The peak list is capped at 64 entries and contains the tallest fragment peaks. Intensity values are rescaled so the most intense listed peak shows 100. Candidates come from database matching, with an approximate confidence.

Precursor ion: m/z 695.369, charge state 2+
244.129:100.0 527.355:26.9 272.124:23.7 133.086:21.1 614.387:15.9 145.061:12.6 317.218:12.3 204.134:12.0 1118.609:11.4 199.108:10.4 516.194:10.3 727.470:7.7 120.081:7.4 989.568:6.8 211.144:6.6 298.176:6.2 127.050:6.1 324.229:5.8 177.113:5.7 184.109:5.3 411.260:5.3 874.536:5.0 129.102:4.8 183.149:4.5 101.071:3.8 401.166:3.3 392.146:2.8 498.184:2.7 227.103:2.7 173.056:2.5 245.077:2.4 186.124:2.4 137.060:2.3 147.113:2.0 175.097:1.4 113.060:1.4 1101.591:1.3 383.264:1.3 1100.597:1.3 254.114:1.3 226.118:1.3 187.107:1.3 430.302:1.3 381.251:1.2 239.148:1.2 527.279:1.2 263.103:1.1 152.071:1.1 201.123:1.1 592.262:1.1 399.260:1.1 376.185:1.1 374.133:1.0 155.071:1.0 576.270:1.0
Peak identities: 147.113 y1 +K, 204.134 y2 +G, 317.218 y3 +L, 430.302 y4 +L, 527.355 y5 +P, 614.387 y6 +S, 727.470 y7 +L, 874.536 y8 +F, 989.568 y9 +D, 1118.609 y10 +E, 173.056 b1 +[+57.0215]-D, 272.124 b2 +V, 401.166 b3 +E, 516.194 b4 +D, 129.102 y1-H2O, 186.124 y2-H2O, 187.107 y2-NH3, 1100.597 y10-H2O, 1101.591 y10-NH3, 254.114 b2-H2O, 498.184 b4-H2O, 145.061 a1, 244.129 a2, 183.149 internal PL-CO, 201.123 internal LS, 211.144 internal PL, 245.077 internal ED, 263.103 internal DF, 298.176 internal LSP, 324.229 internal PLL, 374.133 internal EDF-H2O, 376.185 internal DFL, 381.251 internal PLLG, 392.146 internal EDF, 411.260 internal LSPL, 120.081 F immonium
Putative IDs:
1. [+57.0215]-DVEDFLSPLLGK [60%]
2. D[+57.0215]VEDFLSPLLGK [30%]
Same sequence; the site is what is uncertain.
From protein: Large ribosomal subunit protein mL49 (MRPL49, Q13405); Protein positions: 123-134; Organism: Homo sapiens; Measured neutral mass: 1388.723 Da

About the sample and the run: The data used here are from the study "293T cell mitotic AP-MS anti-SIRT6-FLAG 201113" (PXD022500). This sample is of Homo sapiens origin. Recorded for this sample: strain: HEK293T; material: cells; treatment: paclitaxel (mitotic arrest); time: mitosis; medium: DMEM with 10% fetal bovine serum; extract: anti-FLAG immunoprecipitation, in-gel digest. The proteins were cleaved with trypsin. How were the spectra acquired? On Q Exactive HF, using HCD.